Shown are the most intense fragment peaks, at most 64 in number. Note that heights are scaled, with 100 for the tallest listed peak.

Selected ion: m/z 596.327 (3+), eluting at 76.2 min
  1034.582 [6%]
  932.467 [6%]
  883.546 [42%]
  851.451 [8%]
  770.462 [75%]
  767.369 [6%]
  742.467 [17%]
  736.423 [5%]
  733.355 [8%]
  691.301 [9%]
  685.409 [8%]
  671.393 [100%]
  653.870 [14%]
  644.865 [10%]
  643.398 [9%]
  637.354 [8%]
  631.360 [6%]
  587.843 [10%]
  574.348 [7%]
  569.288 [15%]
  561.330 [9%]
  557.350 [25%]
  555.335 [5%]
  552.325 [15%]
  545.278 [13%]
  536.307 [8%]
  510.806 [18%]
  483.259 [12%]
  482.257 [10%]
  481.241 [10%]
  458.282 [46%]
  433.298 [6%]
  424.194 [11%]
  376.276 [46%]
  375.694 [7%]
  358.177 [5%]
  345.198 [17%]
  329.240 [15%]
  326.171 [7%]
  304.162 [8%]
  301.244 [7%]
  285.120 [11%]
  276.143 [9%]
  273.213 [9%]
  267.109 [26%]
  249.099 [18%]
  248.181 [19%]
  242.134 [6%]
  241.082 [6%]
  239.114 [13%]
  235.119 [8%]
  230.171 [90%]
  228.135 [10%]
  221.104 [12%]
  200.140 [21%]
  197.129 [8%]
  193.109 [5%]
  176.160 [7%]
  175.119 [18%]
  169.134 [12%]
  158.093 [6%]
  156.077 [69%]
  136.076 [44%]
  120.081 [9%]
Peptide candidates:
1) (tmt)-VEVNVIHTANPVEH 0.99
Mods: a TMT 6/10/11-plex tag on the N-terminus
Chemical formula: C76[13C]4H128N21[15N]O24
Theoretical neutral mass: 1785.9576 Da
Explained intensity: 62%
Protein's organism: Mus musculus
Precursor neutral mass: 1785.959 Da
Termini: one end was not made by the enzyme
Peak labels: 156.077 [y1], 169.134 [internal PV-CO], 197.129 [internal PV], 221.104 [internal HT-H2O], 230.171 [tag ion], 239.114 [internal HT], 267.109 [y2-H2O], 285.120 [y2], 301.244 [a1], 326.171 [internal PVE], 329.240 [b1], 424.194 [internal HTAN], 458.282 [b2], 481.241 [y4], 510.806 [b7(2+)], 552.325 [b8-H2O(2+)], 557.350 [b3], 561.330 [b8(2+)], 587.843 [b9-H2O(2+)], 643.398 [a4], 644.865 [b10-H2O(2+)], 653.870 [b10(2+)], 671.393 [b4], 742.467 [a5], 767.369 [y7], 770.462 [b5], 883.546 [b6]

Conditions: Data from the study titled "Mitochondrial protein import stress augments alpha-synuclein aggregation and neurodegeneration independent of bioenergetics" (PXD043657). This one is from Mus musculus. The sample: material: spinal cord, Triton X-100 insoluble fraction; extract: 0.5% Triton X-100 insoluble fraction. Proteins were subjected to digestion with trypsin. What were the spectra measured on? Orbitrap Fusion Lumos.